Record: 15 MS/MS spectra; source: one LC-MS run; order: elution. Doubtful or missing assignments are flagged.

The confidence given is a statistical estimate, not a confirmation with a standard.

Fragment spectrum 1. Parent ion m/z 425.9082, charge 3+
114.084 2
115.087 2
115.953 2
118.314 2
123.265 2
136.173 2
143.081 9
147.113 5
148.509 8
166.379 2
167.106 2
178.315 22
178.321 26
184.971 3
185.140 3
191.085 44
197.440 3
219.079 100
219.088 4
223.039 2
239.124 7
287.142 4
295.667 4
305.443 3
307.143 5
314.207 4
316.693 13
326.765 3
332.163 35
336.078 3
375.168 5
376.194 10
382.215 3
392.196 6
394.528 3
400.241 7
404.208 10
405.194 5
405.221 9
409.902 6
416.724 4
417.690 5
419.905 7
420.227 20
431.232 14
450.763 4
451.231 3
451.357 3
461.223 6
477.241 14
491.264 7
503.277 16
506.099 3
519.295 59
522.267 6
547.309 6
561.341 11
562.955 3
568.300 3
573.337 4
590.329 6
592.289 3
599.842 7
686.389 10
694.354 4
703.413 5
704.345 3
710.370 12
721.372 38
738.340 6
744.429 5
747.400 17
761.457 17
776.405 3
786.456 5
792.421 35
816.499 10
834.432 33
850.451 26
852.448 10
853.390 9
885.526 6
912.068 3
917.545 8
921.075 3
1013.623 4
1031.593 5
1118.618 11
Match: MDKVVIITGGSR
P(correct): 0.90
Other contenders: MDKVIVITGGSR [0.05]
Molecular formula: C54H98N16O17S | Observed mass: 1274.703 Da | Stretches of unproven order: M1-D2
Peak annotations (first sequence):
219.079 → a2
239.124 → y5^2
295.667 → y6^2
375.168 → b3
376.194 → y4
392.196 → c3
400.241 → b7^2
419.905 → precursor-H2O^3
420.227 → precursor-NH3^3
450.763 → b8^2
461.223 → z5
477.241 → y5
491.264 → c4
590.329 → y6
686.389 → b6
703.413 → y7
786.456 → z8
816.499 → c7
885.526 → z9
917.545 → c8
1013.623 → z10
1031.593 → c10
1118.618 → c11

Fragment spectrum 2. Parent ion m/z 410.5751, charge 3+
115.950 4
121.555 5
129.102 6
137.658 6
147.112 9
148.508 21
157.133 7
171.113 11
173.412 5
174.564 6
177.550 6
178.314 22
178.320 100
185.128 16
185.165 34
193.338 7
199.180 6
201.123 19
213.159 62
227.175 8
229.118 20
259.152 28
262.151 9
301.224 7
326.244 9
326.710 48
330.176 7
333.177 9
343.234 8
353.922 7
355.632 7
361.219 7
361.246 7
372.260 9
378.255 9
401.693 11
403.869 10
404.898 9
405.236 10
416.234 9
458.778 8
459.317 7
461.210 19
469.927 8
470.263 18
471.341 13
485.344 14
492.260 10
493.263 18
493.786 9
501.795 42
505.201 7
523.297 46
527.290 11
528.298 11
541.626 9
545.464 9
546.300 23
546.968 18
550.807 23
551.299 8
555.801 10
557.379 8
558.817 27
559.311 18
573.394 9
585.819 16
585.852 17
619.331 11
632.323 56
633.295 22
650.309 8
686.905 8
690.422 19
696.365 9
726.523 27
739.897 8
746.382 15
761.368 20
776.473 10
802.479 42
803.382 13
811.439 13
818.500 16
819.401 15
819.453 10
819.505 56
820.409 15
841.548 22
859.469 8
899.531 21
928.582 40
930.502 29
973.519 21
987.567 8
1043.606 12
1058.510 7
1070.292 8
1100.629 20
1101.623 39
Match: LAVALLKDSDGK
P(correct): 0.99
Other contenders: none in contention
Molecular formula: C54H96N14O18 | Observed mass: 1228.703 Da | Stretches of unproven order: none
Peak annotations:
129.102 → y1-H2O
147.112 → y1
157.133 → a2
185.128 → b2
301.224 → c3
372.260 → c4
404.898 → precursor-NH3^3
405.236 → precursor-NH3^3 isotope
485.344 → c5
505.201 → z5
523.297 → y10^2
550.807 → z11^2
558.817 → y11^2
633.295 → z6
726.523 → c7
746.382 → z7
841.548 → c8
859.469 → z8
928.582 → c9
930.502 → z9
1043.606 → c10
1100.629 → c11

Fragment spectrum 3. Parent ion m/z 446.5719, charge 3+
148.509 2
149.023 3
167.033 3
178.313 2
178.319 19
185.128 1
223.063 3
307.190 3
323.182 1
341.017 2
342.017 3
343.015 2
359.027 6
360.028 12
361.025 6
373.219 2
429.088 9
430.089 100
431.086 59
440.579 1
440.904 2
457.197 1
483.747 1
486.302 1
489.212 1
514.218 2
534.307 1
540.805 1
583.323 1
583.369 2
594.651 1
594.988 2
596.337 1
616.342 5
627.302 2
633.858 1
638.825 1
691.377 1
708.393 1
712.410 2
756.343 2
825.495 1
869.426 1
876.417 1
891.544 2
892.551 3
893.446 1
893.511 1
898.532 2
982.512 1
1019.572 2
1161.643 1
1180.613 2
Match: C[Carbamidomethyl]AAHGLELITPR
P(correct): 0.90
Other contenders: none in contention
Molecular formula: C57H96N18O17S | Observed mass: 1336.694 Da | Stretches of unproven order: T10-P11
Peak annotations:
373.219 → y3
457.197 → c4
486.302 → y4
514.218 → c5
583.369 → z5
627.302 → c6
712.410 → z6
756.343 → c7
825.495 → z7
869.426 → c8
898.532 → y8
982.512 → c9
1019.572 → z9
1161.643 → z11
1180.613 → c11

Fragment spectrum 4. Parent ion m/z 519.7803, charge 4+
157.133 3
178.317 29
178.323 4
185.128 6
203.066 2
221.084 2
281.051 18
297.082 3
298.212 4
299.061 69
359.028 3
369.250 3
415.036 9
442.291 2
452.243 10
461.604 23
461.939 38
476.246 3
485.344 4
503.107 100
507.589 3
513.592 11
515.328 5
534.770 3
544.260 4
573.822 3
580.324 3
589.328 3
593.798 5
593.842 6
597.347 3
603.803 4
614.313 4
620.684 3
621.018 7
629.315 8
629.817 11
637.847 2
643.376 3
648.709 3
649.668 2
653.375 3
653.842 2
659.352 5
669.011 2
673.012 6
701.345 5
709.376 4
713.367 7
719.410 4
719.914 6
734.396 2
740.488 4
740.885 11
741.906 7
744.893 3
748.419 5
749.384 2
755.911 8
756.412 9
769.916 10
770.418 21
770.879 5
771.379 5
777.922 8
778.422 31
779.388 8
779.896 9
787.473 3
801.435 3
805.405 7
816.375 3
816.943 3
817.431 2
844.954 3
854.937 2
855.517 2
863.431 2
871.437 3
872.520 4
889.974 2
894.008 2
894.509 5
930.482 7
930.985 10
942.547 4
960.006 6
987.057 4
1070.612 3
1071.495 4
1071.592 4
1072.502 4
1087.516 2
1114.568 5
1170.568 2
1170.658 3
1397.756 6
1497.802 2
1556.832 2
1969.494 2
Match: LSNGSLAIVHHGGGYEVIPR
P(correct): 0.90
Other contenders: none in contention
Molecular formula: C92H146N28O27 | Observed mass: 2075.092 Da | Stretches of unproven order: N3-G4, I8-V9, I18-P19
Peak annotations:
476.246 → c5
534.770 → z10^2
573.822 → c11^2
589.328 → c6
597.347 → z5
649.668 → z19^3
659.352 → c14^2
709.376 → z13^2
740.885 → c15^2
744.893 → z14^2
801.435 → z15^2
805.405 → c16^2
817.431 → z7
844.954 → z16^2
854.937 → c17^2
872.520 → c9
930.482 → z18^2
930.985 → z18^2 isotope
960.006 → c19^2

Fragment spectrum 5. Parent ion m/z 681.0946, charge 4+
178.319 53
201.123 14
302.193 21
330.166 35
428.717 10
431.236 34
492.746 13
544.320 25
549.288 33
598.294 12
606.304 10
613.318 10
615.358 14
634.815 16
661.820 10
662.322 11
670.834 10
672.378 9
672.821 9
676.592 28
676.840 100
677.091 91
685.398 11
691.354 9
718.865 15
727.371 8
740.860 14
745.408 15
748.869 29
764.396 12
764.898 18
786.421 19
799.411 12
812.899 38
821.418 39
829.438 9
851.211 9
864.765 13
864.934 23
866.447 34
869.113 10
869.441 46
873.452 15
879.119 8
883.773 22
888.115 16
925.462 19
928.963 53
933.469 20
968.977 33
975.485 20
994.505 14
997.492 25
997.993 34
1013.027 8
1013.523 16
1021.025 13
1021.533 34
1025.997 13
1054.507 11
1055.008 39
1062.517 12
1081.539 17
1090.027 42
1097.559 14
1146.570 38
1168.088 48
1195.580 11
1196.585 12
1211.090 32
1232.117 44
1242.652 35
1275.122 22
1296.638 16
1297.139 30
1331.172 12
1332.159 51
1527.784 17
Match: RQELAGNSQLQDLGNSQHDLIQEK
P(correct): 0.99
Other contenders: none in contention
Molecular formula: C112H185N37O42 | Observed mass: 2720.349 Da | Stretches of unproven order: none
Peak annotations:
302.193 → c2
428.717 → b8^2
431.236 → c3
492.746 → b9^2
544.320 → c4
549.288 → b10^2
598.294 → z10^2
606.304 → y10^2
613.318 → b11^2
615.358 → c5
634.815 → y11^2
661.820 → b12-H2O^2
662.322 → b12-NH3^2
670.834 → b12^2
672.378 → c6
676.592 → precursor-H2O^4
676.840 → precursor-NH3^4
677.091 → precursor-NH3^4 isotope
691.354 → y12^2
718.865 → b13-NH3^2
727.371 → b13^2
740.860 → z13^2
745.408 → y6
748.869 → y13^2
764.396 → c14^2
764.898 → c14^2 isotope
786.421 → c7
812.899 → b15^2
821.418 → c15^2
864.765 → c23^3
864.934 → c16^2
866.447 → z7
869.441 → y15^2
873.452 → c8
925.462 → z16^2
928.963 → c17^2
933.469 → y16^2
968.977 → z17^2
994.505 → z8
997.492 → c18^2
997.993 → c18^2 isotope
1025.997 → z18^2
1054.507 → z19^2
1055.008 → c19^2
1062.517 → y19^2
1081.539 → z9
1090.027 → z20^2
1097.559 → b10
1146.570 → z21^2
1168.088 → c21^2
1195.580 → z10
1196.585 → z10+H
1211.090 → z22^2
1232.117 → c22^2
1242.652 → c11
1275.122 → z23^2
1296.638 → c23^2
1297.139 → c23^2 isotope
1527.784 → c14

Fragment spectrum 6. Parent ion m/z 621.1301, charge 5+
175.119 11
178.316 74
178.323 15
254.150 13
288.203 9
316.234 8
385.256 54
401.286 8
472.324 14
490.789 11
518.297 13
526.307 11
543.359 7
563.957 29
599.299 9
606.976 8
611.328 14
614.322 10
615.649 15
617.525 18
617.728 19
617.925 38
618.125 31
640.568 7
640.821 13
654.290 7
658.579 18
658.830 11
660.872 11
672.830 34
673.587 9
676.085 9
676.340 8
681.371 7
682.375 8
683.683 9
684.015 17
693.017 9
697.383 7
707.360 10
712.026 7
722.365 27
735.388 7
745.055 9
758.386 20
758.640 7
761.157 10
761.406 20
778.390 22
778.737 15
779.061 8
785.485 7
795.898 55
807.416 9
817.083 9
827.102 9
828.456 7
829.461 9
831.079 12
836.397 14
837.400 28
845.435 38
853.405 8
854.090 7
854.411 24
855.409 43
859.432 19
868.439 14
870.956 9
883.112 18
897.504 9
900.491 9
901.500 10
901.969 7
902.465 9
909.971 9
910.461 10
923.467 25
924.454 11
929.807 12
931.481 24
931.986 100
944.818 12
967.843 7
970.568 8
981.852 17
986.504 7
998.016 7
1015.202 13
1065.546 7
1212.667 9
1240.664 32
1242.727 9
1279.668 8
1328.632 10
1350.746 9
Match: KLGLPSTANAGGVHNLFVTHGDEDQAALLR
P(correct): 0.90
Other contenders: none in contention
Molecular formula: C135H217N41O43 | Observed mass: 3100.614 Da | Stretches of unproven order: L2-G3, L4-A8, N9-A10, G11-H14, N15-L16, F17-V18, T19-D22, E23-Q25
Peak annotations:
175.119 → y1
288.203 → y2
316.234 → c3
401.286 → y3
472.324 → y4
543.359 → y5
617.525 → precursor-H2O^5
617.728 → precursor-NH3^5
617.925 → precursor-NH3^5 isotope
618.125 → precursor-NH3^5 2nd isotope
660.872 → c14^2
735.388 → c22^3
778.390 → z14^2
785.485 → c8
859.432 → c25^3
883.112 → c26^3
897.504 → c18^2
929.807 → z27^3
970.568 → c10
986.504 → z29^3

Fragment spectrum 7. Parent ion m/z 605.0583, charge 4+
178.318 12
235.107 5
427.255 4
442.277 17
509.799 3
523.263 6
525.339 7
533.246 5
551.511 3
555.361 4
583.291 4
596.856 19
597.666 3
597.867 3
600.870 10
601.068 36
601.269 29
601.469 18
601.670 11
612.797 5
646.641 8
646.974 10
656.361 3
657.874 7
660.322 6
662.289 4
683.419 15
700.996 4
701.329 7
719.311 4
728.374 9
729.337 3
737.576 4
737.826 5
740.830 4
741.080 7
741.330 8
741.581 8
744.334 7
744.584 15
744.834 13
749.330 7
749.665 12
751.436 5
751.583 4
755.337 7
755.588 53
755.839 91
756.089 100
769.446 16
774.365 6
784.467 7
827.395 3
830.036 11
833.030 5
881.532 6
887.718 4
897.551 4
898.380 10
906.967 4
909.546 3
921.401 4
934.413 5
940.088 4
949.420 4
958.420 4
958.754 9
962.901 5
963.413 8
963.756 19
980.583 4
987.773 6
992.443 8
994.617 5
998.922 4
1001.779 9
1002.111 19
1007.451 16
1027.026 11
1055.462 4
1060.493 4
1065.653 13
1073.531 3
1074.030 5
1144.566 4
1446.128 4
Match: SFGGMPVFYGDPQRPEILHAAK
P(correct): 0.90
Other contenders: none in contention
Molecular formula: C111H165N29O30S | Observed mass: 2416.204 Da | Stretches of unproven order: S1-F2, M5-G10, D11-Q13, R14-P15, E16-H19
Peak annotations:
235.107 → b2
509.799 → z9^2
728.374 → y20^3
827.395 → c15^2
1027.026 → z18^2
1060.493 → c10
1073.531 → c19^2
1074.030 → c19^2 isotope
1144.566 → c21^2
Probable co-eluting peptide: EALLTQIPLGR, 2+, precursor 605.86. Ions: b4 427.255, y4 442.277, y5 555.361, b6 656.361, y6 683.419, b7 769.446, y7 784.467, y8 897.551

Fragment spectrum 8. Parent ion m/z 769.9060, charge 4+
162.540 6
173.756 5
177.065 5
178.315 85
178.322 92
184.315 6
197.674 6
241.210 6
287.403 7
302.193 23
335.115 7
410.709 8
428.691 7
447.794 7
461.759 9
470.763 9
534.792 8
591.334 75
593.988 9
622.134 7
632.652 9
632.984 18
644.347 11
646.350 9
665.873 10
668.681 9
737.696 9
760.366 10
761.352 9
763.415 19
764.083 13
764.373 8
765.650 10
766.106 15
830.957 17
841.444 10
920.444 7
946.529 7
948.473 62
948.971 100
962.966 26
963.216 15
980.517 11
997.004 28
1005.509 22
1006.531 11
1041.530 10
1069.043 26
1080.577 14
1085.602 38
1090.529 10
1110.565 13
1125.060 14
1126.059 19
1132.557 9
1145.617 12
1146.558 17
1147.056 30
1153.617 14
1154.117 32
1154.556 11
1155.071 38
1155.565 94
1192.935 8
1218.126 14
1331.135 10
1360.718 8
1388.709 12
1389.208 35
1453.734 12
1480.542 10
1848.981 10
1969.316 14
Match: RQNVELTVGAIPEEGATLDALGNAKPGAER
P(correct): 0.60
Other contenders: none in contention
Observed mass: 3075.595 Da
Peak annotations:
302.193 → c2
461.759 → b8-H2O^2
470.763 → b8^2
534.792 → b10^2
591.334 → b11^2
632.652 → y19^3
632.984 → y19^3 isotope
644.347 → c5
765.650 → precursor-NH3^4
841.444 → b7
948.473 → y19^2
948.971 → y19^2 isotope
980.517 → b9-NH3
997.004 → z20^2
1069.043 → y22^2
1085.602 → c10
1110.565 → z23^2
1388.709 → z28^2
1389.208 → z28^2 isotope

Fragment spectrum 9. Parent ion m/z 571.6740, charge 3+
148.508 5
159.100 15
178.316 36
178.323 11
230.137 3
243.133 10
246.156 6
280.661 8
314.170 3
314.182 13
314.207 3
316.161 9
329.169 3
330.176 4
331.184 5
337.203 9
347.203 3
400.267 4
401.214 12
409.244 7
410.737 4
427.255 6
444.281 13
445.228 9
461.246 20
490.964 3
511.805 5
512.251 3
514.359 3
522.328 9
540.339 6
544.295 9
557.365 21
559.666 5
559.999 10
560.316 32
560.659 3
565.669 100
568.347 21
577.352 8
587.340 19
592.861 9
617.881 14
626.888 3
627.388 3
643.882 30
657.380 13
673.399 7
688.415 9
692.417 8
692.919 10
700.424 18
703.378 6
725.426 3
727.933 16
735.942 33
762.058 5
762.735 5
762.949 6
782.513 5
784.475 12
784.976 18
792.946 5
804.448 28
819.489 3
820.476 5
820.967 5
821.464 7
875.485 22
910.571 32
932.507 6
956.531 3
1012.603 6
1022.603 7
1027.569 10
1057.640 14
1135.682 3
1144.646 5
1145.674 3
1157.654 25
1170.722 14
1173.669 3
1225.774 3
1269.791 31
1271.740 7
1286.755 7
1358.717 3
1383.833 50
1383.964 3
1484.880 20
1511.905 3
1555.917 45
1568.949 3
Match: ELALLKPGAFIVNTAR
P(correct): 0.99
Other contenders: none in contention
Molecular formula: C79H133N21O21 | Observed mass: 1712.000 Da | Stretches of unproven order: K6-P7
Peak annotations:
159.100 → z1
230.137 → z2
243.133 → b2
246.156 → y2
280.661 → y5^2
314.170 → b3
330.176 → y3-NH3
331.184 → z3
337.203 → y6^2
347.203 → y3
409.244 → b4-H2O
410.737 → y7^2
427.255 → b4
444.281 → c4
445.228 → z4
461.246 → y4
490.964 → y14^3
511.805 → b10-H2O^2
522.328 → b5-H2O
540.339 → b5
544.295 → z5
557.365 → c5
560.316 → y5
565.669 → precursor-H2O^3
568.347 → b11-H2O^2
577.352 → b11^2
587.340 → y11^2
617.881 → b12-H2O^2
626.888 → b12^2
627.388 → b12^2 isotope
643.882 → y12^2
657.380 → z6
673.399 → y6
692.417 → c13^2
692.919 → c13^2 isotope
700.424 → y13^2
725.426 → b14-H2O^2
727.933 → z14^2
735.942 → y14^2
782.513 → c7
784.475 → z15^2
784.976 → z15^2 isotope
804.448 → z7
875.485 → z8
910.571 → c9
932.507 → z9
1022.603 → b10-H2O
1027.569 → y10-H2O
1057.640 → c10
1135.682 → b11-H2O
1157.654 → z11
1170.722 → c11
1173.669 → y11
1269.791 → c12
1271.740 → z12+H
1286.755 → y12
1383.833 → c13
1484.880 → c14
1555.917 → c15
1568.949 → z15+H

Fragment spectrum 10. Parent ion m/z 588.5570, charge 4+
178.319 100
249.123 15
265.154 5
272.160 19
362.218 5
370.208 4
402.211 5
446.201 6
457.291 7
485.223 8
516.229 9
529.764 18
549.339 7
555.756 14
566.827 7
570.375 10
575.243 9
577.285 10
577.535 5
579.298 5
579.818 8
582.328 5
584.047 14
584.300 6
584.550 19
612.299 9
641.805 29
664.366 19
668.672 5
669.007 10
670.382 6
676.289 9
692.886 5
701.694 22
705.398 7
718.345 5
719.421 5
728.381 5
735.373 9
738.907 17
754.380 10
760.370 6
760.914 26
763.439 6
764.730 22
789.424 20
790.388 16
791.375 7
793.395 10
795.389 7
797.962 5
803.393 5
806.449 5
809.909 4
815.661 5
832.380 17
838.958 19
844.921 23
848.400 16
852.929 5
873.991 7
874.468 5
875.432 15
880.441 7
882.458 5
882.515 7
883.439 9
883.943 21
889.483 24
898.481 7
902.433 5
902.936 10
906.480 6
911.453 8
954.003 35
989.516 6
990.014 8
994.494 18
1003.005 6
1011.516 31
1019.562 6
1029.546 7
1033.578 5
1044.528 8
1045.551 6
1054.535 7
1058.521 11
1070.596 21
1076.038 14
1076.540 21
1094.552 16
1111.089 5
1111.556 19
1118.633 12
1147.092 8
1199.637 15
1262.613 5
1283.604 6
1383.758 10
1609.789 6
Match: FTVALDVIGHELAHGVTEDEAK
P(correct): 0.90
Other contenders: none in contention
Molecular formula: C104H163N27O35 | Observed mass: 2350.199 Da | Stretches of unproven order: A4-L5, I8-G9, L12-A13
Peak annotations:
249.123 → b2
272.160 → int(TVA)
446.201 → z4
485.223 → z9^2
549.339 → c5
575.243 → z5
577.285 → z11^2
584.047 → precursor-H2O^4
584.300 → precursor-NH3^4
641.805 → z12^2
664.366 → c6
668.672 → y19^3
669.007 → b19^3
676.289 → z6
701.694 → y20^3
718.345 → y13^2
735.373 → y21^3
760.914 → c14^2
763.439 → c7
789.424 → c15^2
791.375 → y7
795.389 → z15^2
803.393 → y15^2
832.380 → z8
838.958 → c16^2
844.921 → z16^2
848.400 → y8
852.929 → y16^2
889.483 → c17^2
902.433 → z17^2
902.936 → z17^2 isotope
954.003 → c18^2
994.494 → z19^2
1003.005 → b19^2
1011.516 → c19^2
1058.521 → b20-H2O^2
1070.596 → c10
1076.038 → c20^2
1076.540 → c20^2 isotope
1094.552 → z21^2
1111.556 → c21^2
1199.637 → c11
1283.604 → z12+H
1383.758 → c13

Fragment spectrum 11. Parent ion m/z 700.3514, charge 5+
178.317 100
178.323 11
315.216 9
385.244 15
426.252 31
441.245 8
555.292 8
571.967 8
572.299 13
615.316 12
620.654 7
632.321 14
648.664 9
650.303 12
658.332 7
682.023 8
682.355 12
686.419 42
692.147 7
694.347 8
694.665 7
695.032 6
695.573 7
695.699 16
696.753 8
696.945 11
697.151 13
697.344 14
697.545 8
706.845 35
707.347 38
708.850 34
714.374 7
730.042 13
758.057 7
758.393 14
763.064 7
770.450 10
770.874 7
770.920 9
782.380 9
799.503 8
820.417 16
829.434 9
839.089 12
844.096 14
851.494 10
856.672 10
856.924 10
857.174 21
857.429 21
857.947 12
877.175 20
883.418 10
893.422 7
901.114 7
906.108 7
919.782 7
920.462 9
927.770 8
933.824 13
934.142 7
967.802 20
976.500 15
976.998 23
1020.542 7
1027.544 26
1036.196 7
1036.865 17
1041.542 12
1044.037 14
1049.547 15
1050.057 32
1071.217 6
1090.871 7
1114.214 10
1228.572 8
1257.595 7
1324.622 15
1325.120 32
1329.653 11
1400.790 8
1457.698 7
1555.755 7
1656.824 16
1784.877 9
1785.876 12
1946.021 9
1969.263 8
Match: QC[Carbamidomethyl]SLPPVGEGWVEVTETHLGWMHRPLPASAR
P(correct): 0.90
Other contenders: none in contention
Molecular formula: C155H237N45O44S2 | Observed mass: 3496.721 Da | Stretches of unproven order: Q1-S3, L4-V7, G8-E9, G10-W11, E13-V14, T15-E16, T17-H23, R24-P25, L26-A30
Peak annotations:
426.252 → z8^2
571.967 → z15^3
572.299 → z15^3 isotope
648.664 → z17^3
696.753 → precursor-H2O^5
696.945 → precursor-NH3^5
697.151 → precursor-NH3^5 isotope
730.042 → y19^3
763.064 → y20^3
782.380 → b7
844.096 → y22^3
851.494 → z8
883.418 → c23^3
967.802 → c25^3
1036.196 → z28^3
1041.542 → y28^3
1114.214 → c30^3
1228.572 → c11
1324.622 → c23^2
1325.120 → c23^2 isotope
1555.755 → c14

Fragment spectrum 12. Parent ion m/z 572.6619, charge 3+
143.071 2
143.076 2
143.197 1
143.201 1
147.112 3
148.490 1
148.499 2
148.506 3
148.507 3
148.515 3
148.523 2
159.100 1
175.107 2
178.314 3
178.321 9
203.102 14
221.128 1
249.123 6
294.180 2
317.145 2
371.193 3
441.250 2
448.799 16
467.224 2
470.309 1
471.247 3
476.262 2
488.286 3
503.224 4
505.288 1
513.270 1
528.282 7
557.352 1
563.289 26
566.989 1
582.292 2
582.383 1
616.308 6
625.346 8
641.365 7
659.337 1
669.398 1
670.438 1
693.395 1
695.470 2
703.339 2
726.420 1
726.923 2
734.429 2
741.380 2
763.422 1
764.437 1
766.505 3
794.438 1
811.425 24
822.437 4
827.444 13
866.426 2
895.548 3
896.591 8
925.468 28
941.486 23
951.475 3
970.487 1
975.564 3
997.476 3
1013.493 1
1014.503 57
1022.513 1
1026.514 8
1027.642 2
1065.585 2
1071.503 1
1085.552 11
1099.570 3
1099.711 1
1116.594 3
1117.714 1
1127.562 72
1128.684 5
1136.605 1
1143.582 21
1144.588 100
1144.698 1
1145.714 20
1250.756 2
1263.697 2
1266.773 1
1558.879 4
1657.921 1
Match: TFNSLIEEALKVPVR
P(correct): 0.90
Other contenders: none in contention
Molecular formula: C78H130N20O23 | Observed mass: 1714.964 Da | Stretches of unproven order: T1-F2, V12-V14
Peak annotations:
159.100 → z1
221.128 → a2
249.123 → b2
467.224 → c4
470.309 → y4
566.989 → precursor-NH3^3
582.383 → z5
659.337 → b6-NH3
669.398 → z12^2
693.395 → c6
695.470 → z6
726.420 → z13^2
734.429 → y13^2
766.505 → z7
822.437 → c7
895.548 → z8
951.475 → c8
1022.513 → c9
1250.756 → z11
1263.697 → c11
1266.773 → y11
1558.879 → c14
Probable co-eluting peptide: TTNWLSFFK, 2+, precursor 572.30. Ions: y1 147.112, b2 203.102, y2 294.180, b3 317.145, y3 441.250, b4 503.224, y4 528.282, b5 616.308, y5 641.365, b6 703.339, y6 827.444, y7 941.486, b8 997.476

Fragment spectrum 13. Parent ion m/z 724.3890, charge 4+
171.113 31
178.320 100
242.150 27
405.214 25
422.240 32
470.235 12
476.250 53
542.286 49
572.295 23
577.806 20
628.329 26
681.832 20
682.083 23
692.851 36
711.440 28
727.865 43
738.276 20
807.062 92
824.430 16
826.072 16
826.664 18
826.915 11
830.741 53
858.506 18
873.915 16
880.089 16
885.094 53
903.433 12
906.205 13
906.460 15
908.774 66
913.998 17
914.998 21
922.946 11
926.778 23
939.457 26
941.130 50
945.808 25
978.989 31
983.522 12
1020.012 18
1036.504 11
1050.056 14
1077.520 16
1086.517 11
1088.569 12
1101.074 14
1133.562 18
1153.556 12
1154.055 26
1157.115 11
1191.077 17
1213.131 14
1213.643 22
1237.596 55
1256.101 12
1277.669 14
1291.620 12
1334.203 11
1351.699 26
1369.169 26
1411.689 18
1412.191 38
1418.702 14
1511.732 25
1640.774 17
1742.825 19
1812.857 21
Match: HDISLLAYHLPLDLHADVGNNVQLAR
P(correct): 0.90
Other contenders: none in contention
Molecular formula: C129H204N38O38 | Observed mass: 2893.527 Da | Stretches of unproven order: H1-S4, L6-Y8, L10-A16, D17-V22, Q23-R26
Peak annotations:
470.235 → c4
913.998 → c16^2
914.998 → z17^2
983.522 → z18^2
1157.115 → z21^2
1213.131 → c22^2
1213.643 → c22^2 isotope
1351.699 → b25-H2O^2

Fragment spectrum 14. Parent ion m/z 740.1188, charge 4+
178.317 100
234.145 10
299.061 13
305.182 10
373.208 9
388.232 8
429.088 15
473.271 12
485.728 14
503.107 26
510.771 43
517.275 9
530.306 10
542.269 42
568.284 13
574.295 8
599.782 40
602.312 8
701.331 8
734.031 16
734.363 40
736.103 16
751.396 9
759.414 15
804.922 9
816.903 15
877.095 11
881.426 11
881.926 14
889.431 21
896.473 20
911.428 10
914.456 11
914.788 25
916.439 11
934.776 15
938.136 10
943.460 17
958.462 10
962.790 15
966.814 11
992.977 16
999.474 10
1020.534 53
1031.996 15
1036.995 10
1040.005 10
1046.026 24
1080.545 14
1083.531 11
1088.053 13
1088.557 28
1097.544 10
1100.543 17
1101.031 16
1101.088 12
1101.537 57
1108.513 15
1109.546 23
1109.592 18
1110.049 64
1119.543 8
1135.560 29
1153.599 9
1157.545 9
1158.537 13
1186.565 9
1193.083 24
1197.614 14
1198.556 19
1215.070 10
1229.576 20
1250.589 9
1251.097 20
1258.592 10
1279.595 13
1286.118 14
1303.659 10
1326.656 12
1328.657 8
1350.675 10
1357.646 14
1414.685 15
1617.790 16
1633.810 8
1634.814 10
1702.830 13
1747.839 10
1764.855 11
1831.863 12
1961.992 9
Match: EALKWNHGPFEIPADIYAEWDAKEK
P(correct): 0.98
Other contenders: none in contention
Molecular formula: C138H197N33O40 | Observed mass: 2956.446 Da | Stretches of unproven order: L3-K4, G8-F10, I12-W20, K23-K25
Peak annotations:
388.232 → z3
574.295 → z5
759.414 → c6
816.903 → z14^2
881.426 → z15^2
881.926 → z15^2 isotope
896.473 → c7
914.456 → z23^3
914.788 → z23^3 isotope
938.136 → z24^3
943.460 → y24^3
958.462 → y8-H2O
1031.996 → z18^2
1040.005 → y18^2
1157.545 → z20^2
1193.083 → c20^2
1197.614 → c10
1250.589 → c21^2
1251.097 → c21^2 isotope
1258.592 → y21^2
1286.118 → c22^2
1326.656 → c11
1414.685 → y24^2
1633.810 → z14+H
1634.814 → z14+H isotope

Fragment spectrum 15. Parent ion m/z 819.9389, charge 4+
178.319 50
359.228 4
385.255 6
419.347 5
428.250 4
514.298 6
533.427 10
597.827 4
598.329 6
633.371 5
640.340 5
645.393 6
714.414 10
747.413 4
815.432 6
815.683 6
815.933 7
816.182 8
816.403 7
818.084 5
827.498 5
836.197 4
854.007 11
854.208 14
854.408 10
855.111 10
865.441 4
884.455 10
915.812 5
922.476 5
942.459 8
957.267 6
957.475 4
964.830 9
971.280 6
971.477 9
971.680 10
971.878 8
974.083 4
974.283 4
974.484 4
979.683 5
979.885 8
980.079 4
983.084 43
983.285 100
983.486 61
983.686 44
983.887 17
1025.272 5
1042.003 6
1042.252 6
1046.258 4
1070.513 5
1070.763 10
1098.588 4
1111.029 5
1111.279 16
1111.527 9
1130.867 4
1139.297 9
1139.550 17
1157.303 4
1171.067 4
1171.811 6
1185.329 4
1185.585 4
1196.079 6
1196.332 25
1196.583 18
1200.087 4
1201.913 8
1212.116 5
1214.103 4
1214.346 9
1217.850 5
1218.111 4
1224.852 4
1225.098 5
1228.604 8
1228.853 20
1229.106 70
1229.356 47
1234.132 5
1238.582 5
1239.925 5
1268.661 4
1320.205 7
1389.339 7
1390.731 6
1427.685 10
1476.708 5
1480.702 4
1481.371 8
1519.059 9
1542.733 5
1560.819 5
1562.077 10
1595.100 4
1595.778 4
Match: IVHSADLPFTDLYTHLVLNDGQLSLEPLR
P(correct): 0.90
Other contenders: none in contention
Molecular formula: C149H234N38O45 | Observed mass: 3275.726 Da | Stretches of unproven order: I1-D6, L7-P8, F9-T10, L12-Q22, S24-L25, P27-R29
Peak annotations:
385.255 → y3
514.298 → y4
640.340 → c6
714.414 → y6
815.432 → y21^3
815.683 → precursor-NH3^4
815.933 → precursor-NH3^4 isotope
816.182 → precursor-NH3^4 2nd isotope
827.498 → y7
855.111 → b23^3
964.830 → b26^3
1098.588 → c10
1196.583 → b11
1234.132 → c22^2
1390.731 → c25^2

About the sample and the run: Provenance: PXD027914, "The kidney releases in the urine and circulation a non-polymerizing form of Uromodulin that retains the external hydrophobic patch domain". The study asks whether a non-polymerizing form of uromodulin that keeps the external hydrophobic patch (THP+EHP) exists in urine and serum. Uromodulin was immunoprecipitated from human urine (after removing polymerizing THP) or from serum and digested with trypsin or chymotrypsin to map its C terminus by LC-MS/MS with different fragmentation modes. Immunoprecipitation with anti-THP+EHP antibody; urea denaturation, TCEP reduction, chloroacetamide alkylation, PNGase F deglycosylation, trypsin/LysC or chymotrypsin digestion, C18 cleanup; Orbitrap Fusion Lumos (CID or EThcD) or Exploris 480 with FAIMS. Conditions of this sample: organism: Homo sapiens; method: Orbitrap Fusion Lumos, trypsin digest, EThcD. Proteolysis was carried out with trypsin. Fragmentation: EThcD.